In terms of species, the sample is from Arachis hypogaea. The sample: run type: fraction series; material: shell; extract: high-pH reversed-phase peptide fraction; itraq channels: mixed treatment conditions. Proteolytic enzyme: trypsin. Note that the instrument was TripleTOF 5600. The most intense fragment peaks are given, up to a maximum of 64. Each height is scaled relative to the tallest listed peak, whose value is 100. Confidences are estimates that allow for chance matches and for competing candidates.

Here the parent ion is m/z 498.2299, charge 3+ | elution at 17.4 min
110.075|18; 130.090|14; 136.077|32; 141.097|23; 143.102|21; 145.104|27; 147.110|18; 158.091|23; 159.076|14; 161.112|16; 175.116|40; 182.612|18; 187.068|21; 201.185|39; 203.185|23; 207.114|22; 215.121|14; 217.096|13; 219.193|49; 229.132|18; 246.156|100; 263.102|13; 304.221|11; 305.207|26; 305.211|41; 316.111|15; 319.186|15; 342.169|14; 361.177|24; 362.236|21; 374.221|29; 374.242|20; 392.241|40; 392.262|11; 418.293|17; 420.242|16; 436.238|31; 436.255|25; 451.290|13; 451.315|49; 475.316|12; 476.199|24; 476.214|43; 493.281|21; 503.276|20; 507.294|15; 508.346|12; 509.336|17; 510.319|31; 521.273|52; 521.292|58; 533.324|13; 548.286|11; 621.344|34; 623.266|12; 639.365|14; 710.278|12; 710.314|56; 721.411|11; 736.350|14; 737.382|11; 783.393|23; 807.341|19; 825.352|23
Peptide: (itraq8)-SEFDSFDDAR
Certainty: 99%
Modifications: an iTRAQ 8-plex tag on the N-terminus
Mass error: -7.1 ppm
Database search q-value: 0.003
Order not shown by the fragments: none
Fragment annotation:
| m/z | ion |
|---|---|
| 246.16 | y2+ |
| 521.29 | b2+ |
| 710.31 | y6+ |
| 476.21 | y4+ |
| 305.21 | cleaved tag |
| 392.24 | b1+ |
| 175.12 | y1+ |
| 361.18 | y3+ |
| 783.39 | b4+ |
| 825.35 | y7+ |
| 158.09 | y1-NH3+ |
| 493.28 | a2+ |
| 503.28 | b2-H2O+ |
| 807.34 | y7-H2O+ |
| 229.13 | y2-NH3+ |
| 623.27 | y5+ |